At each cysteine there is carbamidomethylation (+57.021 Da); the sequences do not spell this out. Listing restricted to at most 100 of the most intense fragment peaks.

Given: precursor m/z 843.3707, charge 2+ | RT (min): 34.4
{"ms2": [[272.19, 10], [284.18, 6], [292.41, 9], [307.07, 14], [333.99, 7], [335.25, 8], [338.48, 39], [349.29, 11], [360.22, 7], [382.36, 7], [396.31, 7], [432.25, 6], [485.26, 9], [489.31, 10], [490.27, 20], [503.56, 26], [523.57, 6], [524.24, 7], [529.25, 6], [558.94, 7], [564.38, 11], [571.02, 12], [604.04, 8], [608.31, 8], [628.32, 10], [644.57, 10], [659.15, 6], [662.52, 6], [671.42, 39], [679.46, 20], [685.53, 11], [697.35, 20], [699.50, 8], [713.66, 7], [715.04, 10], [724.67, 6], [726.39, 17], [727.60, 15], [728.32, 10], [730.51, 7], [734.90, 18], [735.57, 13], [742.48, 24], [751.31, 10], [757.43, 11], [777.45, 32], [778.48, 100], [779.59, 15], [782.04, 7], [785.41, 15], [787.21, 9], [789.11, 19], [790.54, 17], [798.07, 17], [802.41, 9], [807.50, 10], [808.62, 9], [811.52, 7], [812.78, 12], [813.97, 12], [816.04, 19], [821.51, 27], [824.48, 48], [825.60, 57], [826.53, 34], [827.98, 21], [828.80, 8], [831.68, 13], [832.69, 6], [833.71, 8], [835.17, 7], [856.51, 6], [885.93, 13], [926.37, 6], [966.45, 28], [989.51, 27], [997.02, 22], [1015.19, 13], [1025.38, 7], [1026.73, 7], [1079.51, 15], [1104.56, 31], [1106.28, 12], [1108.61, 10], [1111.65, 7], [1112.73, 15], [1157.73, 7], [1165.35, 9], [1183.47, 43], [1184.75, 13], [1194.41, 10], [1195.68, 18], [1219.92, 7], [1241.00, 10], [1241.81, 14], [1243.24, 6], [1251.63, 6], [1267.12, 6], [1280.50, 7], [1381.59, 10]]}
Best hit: M[Oxidation]SFSLDSCAPAPVCK (99%)
Elemental formula: C70H112N18O24S3
Calculated monoisotopic mass: 1684.7259 Da
Precursor error: +0.6 ppm
Bond coverage: 8 of 14
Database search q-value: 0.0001
Observed mass: 1684.727 Da
Order taken from the database: M1-S2, F3-L5, S7-C8, P10-A11, C14-K15
Interpreted peaks:
b11 1183.47
y6 671.42
y10 1104.56
y9 989.51
y7 742.48
b6 697.35
y13++ 726.39
y2 307.07
b5-H2O 564.38
y4-H2O 485.26
b12 1280.50
b8-H2O 926.37

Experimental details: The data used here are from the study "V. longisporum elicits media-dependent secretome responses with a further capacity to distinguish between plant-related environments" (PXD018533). The material is from Verticillium longisporum. Recorded for this sample: strain: Vl43; material: culture supernatant (exoproteome); medium: simulated xylem medium; time: 4 days in test medium after 4 days pre-culture. Peptides were produced with trypsin as the protease. The peptide ions were fragmented by CID; the mass spectrometer was LTQ Orbitrap Velos. MS2 resolution: low (0.5 m/z tolerance).